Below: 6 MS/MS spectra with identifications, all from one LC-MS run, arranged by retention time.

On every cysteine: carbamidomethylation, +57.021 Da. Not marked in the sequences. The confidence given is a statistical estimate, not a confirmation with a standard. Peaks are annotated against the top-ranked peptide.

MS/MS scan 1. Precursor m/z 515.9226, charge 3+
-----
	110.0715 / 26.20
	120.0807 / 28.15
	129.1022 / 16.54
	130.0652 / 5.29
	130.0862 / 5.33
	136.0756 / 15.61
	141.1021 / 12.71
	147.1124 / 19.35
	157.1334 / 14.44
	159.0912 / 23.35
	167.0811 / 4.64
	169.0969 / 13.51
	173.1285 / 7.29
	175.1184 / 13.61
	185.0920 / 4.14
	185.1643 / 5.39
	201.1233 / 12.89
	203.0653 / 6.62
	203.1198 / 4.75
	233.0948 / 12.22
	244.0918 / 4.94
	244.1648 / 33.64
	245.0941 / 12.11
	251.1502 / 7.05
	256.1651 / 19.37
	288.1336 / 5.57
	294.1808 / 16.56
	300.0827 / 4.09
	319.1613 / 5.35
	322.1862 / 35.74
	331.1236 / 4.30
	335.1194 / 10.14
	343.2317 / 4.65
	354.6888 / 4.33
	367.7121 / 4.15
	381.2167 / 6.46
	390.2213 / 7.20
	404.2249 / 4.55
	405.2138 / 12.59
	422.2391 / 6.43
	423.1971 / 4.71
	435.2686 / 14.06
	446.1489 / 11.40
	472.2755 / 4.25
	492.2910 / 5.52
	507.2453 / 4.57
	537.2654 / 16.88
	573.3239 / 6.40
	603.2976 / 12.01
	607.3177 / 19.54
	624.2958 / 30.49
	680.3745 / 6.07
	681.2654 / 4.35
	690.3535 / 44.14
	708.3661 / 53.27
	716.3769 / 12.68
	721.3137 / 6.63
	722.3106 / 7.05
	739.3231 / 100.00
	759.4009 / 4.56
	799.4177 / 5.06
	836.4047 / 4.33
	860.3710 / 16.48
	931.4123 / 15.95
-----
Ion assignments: 147.1124 [y1] | 294.1808 [y2] | 422.2391 [y3] | 537.2654 [y4] | 624.2958 [y5] | 739.3231 [y6] | 322.1862 [b3] | 435.2686 [b4] | 492.2910 [b5] | 607.3177 [b6] | 708.3661 [b7] | 354.6888 [b7++] | 404.2249 [b8++] | 129.1022 [y1-H2O] | 130.0862 [y1-NH3] | 405.2138 [y3-NH3] | 721.3137 [y6-H2O] | 690.3535 [b7-H2O] | 157.1334 [a2] | 680.3745 [a7] | 173.1285 [int(TV-CO)] | 201.1233 [int(TV)] | 203.0653 [int(DS)] | 244.0918 [int(DQ)] | 251.1502 [int(LH)] | 331.1236 [int(SDQ)] | 423.1971 [int(HLGD)] | 446.1489 [int(DSDQ)] | 110.0715 [imm H] | 120.0807 [imm F]
Peptide: ALHLGDTVDSDQFK
Posterior probability: 99%
Competing matches: none found
Calculated mass: 1544.7471 Da
Matched intensity: 63%
Organism: Homo sapiens
Neutral mass: 1544.746 Da

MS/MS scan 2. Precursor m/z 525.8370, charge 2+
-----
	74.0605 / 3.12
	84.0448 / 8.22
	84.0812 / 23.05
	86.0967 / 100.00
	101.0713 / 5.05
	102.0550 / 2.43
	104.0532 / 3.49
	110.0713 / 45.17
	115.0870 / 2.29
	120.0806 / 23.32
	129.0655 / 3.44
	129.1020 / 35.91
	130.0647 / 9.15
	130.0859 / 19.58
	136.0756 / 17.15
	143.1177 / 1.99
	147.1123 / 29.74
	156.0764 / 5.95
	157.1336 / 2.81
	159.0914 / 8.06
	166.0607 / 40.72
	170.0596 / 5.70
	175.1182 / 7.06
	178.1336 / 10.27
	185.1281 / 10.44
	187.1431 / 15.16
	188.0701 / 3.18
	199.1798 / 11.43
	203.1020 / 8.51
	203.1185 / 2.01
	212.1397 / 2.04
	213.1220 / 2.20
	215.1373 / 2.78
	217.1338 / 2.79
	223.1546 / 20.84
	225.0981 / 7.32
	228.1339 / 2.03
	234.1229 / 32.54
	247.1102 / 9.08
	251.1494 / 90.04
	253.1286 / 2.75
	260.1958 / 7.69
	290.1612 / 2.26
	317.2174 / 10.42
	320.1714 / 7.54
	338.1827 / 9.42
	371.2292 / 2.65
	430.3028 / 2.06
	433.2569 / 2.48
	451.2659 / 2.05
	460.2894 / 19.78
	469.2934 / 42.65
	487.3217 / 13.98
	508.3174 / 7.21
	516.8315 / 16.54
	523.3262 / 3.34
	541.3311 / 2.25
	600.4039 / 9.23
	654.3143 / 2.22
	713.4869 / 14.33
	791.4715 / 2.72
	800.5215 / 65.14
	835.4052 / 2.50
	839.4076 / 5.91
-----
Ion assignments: 147.1123 [y1] | 260.1958 [y2] | 317.2174 [y3] | 430.3028 [y4] | 487.3217 [y5] | 600.4039 [y6] | 713.4869 [y7] | 800.5215 [y8] | 469.2934 [y9++] | 251.1494 [b2] | 338.1827 [b3] | 451.2659 [b4] | 791.4715 [b8] | 129.1020 [y1-H2O] | 130.0859 [y1-NH3] | 460.2894 [y9-H2O++] | 320.1714 [b3-H2O] | 433.2569 [b4-H2O] | 223.1546 [a2] | 516.8315 [parent-H2O++] | 225.0981 [int(HS)] | 228.1339 [int(GLG)] | 371.2292 [int(SLIG)] | 84.0812 [imm K-NH3] | 86.0967 [imm L/I] | 110.0713 [imm H]
Peptide: LHSLIGLGIK
Posterior probability: 99%
Competing matches: none found
Calculated mass: 1049.6597 Da
Matched intensity: 67%
Organism: Homo sapiens
Neutral mass: 1049.659 Da

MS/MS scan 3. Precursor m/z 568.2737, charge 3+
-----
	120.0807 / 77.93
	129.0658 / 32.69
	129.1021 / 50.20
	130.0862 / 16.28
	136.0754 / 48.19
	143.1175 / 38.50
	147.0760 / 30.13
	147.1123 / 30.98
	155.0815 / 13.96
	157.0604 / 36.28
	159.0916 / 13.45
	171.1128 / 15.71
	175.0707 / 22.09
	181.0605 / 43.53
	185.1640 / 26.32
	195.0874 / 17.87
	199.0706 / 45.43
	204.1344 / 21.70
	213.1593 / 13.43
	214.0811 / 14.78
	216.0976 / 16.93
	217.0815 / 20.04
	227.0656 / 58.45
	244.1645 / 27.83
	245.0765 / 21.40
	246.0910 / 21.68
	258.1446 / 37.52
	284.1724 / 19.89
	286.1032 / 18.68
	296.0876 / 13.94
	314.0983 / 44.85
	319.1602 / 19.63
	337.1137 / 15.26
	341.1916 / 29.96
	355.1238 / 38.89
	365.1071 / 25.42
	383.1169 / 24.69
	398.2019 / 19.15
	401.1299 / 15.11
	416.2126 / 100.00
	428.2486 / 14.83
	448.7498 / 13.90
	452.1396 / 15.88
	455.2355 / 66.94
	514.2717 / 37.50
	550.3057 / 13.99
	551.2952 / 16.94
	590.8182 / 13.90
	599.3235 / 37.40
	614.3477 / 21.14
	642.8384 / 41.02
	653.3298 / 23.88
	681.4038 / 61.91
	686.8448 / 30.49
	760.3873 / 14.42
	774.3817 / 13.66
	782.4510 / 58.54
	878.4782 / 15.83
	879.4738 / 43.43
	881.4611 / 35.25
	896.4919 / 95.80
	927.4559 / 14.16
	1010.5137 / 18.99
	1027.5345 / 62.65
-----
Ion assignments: 147.1123 [y1] | 284.1724 [y2] | 341.1916 [y3] | 455.2355 [y4] | 681.4038 [y6] | 782.4510 [y7] | 896.4919 [y8] | 448.7498 [y8++] | 1027.5345 [y9] | 514.2717 [y9++] | 599.3235 [y11++] | 642.8384 [y12++] | 245.0765 [b2] | 129.1021 [y1-H2O] | 130.0862 [y1-NH3] | 551.2952 [y5-NH3] | 878.4782 [y8-H2O] | 879.4738 [y8-NH3] | 1010.5137 [y9-NH3] | 227.0656 [b2-H2O] | 314.0983 [b3-H2O] | 401.1299 [b4-H2O] | 217.0815 [a2] | 143.1175 [int(GL-CO)] | 147.0760 [int(SS-CO)] | 157.0604 [int(SS-H2O)] | 171.1128 [int(GL)] | 175.0707 [int(SS)] | 195.0874 [int(GH)] | 216.0976 [int(NT)] | 246.0910 [int(MN)] | 258.1446 [int(SGL)]
Peptide: EDSSSGLMNTLLNGHK
Posterior probability: 99%
Competing matches: none found
Calculated mass: 1701.7992 Da
Matched intensity: 56%
Organism: Homo sapiens
Neutral mass: 1701.799 Da

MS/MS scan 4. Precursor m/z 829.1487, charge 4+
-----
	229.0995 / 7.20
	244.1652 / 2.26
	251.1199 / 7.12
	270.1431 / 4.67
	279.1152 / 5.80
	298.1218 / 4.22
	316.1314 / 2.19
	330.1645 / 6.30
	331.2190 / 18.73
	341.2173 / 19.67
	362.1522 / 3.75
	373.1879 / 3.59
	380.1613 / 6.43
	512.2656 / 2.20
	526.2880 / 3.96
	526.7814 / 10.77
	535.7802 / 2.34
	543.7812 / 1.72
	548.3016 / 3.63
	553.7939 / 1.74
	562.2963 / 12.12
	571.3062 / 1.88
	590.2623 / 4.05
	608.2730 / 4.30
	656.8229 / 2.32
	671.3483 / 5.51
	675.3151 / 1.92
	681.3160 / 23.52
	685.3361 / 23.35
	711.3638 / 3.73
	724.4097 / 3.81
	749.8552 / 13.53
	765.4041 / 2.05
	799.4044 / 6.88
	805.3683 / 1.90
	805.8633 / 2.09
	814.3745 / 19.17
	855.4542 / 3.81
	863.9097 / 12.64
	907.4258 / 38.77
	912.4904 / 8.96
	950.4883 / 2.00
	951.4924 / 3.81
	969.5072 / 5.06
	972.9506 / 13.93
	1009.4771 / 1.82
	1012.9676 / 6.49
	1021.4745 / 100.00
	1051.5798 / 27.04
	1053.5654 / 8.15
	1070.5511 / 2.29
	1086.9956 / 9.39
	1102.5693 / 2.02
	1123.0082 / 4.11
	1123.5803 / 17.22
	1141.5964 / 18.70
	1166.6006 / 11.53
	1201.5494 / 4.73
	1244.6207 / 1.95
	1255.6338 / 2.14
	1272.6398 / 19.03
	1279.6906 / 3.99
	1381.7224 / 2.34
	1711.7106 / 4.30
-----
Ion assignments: 331.2190 [y2] | 543.7812 [y9++] | 656.8229 [y11++] | 685.3361 [y12++] | 749.8552 [y13++] | 814.3745 [y14++] | 863.9097 [y15++] | 907.4258 [y16++] | 1021.4745 [y18++] | 681.3160 [y18+++] | 1086.9956 [y19++] | 1201.5494 [y22++] | 1009.4771 [y27+++] | 671.3483 [b6] | 799.4044 [b7] | 912.4904 [b8] | 969.5072 [b9] | 1070.5511 [b10] | 535.7802 [b10++] | 1141.5964 [b11] | 571.3062 [b11++] | 1272.6398 [b12] | 972.9506 [b18++] | 724.4097 [y6-NH3] | 805.3683 [y14-H2O++] | 805.8633 [y14-NH3++] | 1012.9676 [y18-NH3++] | 270.1431 [b3-H2O] | 951.4924 [b9-H2O] | 526.7814 [b10-H2O++] | 1123.5803 [b11-H2O] | 562.2963 [b11-H2O++] | 229.0995 [int(MP)] | 298.1218 [int(PMS-H2O)] | 316.1314 [int(PMS)]
Peptide: TSVVFHQLGTAMPMSVEEGPECQGPVVDRR
Posterior probability: 99%
Competing matches: none found
Calculated mass: 3312.5690 Da
Matched intensity: 73%
Organism: Homo sapiens
Neutral mass: 3312.566 Da

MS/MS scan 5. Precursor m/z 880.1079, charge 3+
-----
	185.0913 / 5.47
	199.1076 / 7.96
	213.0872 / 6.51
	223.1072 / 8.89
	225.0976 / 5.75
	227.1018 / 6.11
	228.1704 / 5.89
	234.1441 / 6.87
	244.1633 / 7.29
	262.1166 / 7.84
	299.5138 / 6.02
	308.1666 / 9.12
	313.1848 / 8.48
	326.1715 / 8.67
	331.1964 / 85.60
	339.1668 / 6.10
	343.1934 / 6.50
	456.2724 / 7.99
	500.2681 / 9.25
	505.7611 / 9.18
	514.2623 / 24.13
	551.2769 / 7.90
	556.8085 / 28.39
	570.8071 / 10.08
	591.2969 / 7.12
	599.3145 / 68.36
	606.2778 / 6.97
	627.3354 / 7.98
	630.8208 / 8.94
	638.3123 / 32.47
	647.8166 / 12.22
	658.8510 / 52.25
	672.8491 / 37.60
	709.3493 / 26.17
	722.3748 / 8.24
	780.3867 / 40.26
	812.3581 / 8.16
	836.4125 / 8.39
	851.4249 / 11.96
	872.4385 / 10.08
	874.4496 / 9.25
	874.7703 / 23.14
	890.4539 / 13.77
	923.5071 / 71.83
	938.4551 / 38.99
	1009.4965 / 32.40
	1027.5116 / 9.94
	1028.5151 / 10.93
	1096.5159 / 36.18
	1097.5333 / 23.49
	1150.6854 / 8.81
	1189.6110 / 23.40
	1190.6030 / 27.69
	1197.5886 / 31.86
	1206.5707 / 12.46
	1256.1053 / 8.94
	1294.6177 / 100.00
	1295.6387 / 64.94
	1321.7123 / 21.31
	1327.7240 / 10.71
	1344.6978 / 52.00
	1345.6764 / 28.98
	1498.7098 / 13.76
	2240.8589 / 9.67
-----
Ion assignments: 234.1441 [y2] | 331.1964 [y3] | 551.2769 [y5] | 638.3123 [y6] | 709.3493 [y7] | 780.3867 [y8] | 851.4249 [y9] | 938.4551 [y10] | 1009.4965 [y11] | 1096.5159 [y12] | 1294.6177 [y14] | 647.8166 [y14++] | 1498.7098 [y16] | 228.1704 [b2] | 343.1934 [b3] | 890.4539 [b8] | 1027.5116 [b9] | 514.2623 [b9++] | 570.8071 [b10++] | 599.3145 [b11++] | 1344.6978 [b12] | 672.8491 [b12++] | 313.1848 [y3-H2O] | 326.1715 [b3-NH3] | 872.4385 [b8-H2O] | 185.0913 [int(PS)] | 199.1076 [int(PT)] | 225.0976 [int(SH)] | 1028.5151 [b9 iso1]
Peptide: KVDLFEASHLGFPTSASAAASGYPSK
Posterior probability: 99%
Competing matches: none found
Calculated mass: 2637.3075 Da
Matched intensity: 55%
Organism: Homo sapiens
Neutral mass: 2637.302 Da

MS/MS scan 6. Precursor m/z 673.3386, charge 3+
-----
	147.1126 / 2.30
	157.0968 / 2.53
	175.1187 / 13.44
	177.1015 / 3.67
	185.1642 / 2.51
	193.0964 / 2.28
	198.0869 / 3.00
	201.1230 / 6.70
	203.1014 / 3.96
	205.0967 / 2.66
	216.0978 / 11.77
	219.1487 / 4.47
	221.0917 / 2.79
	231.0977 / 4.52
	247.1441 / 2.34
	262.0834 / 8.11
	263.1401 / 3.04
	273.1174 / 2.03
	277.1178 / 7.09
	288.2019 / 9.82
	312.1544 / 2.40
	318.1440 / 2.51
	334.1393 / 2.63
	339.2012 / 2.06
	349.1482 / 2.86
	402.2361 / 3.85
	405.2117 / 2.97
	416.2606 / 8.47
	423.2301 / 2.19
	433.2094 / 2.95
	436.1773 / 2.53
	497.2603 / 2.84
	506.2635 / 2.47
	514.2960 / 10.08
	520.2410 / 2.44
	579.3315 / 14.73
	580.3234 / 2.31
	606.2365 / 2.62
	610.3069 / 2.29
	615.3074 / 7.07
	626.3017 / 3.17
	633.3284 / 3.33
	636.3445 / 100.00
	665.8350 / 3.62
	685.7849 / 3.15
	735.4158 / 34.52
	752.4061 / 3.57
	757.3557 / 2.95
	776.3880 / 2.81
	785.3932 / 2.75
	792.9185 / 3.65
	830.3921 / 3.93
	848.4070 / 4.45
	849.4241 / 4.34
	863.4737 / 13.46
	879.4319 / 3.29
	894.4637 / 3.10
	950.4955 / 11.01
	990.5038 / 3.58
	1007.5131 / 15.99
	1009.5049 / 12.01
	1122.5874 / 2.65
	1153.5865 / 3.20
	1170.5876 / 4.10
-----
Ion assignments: 175.1187 [y1] | 288.2019 [y2] | 416.2606 [y3] | 579.3315 [y4] | 636.3445 [y5] | 735.4158 [y6] | 863.4737 [y7] | 950.4955 [y8] | 1007.5131 [y9] | 1170.5876 [y10] | 157.0968 [b2] | 433.2094 [b4] | 520.2410 [b5] | 633.3284 [b6] | 848.4070 [b8] | 990.5038 [y9-NH3] | 1153.5865 [y10-NH3] | 849.4241 [y15-NH3++] | 615.3074 [b6-H2O] | 830.3921 [b8-H2O] | 405.2117 [a4] | 1009.5049 [parent++] | 177.1015 [int(GF-CO)] | 193.0964 [int(YG-CO)] | 198.0869 [int(SQ-H2O)] | 201.1230 [int(SL)] | 205.0967 [int(GF)] | 216.0978 [int(SQ)] | 221.0917 [int(YG)] | 273.1174 [int(GSQ)] | 277.1178 [int(FE)] | 334.1393 [int(GFE)] | 349.1482 [int(QYG)]
Peptide: VGFESLSQYGSQVGYQIR
Posterior probability: 99%
Competing matches: none found
Calculated mass: 2016.9905 Da
Matched intensity: 76%
Organism: Homo sapiens
Neutral mass: 2016.994 Da

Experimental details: Species sampled: Homo sapiens. The sample: strain: K562; treatment: none (nuclear proteome); extract: nuclear extract, FASP digest; method: label-free, SAX fractionation; fraction: SAX pH 6. Digestion enzyme: trypsin. Fragmentation = HCD.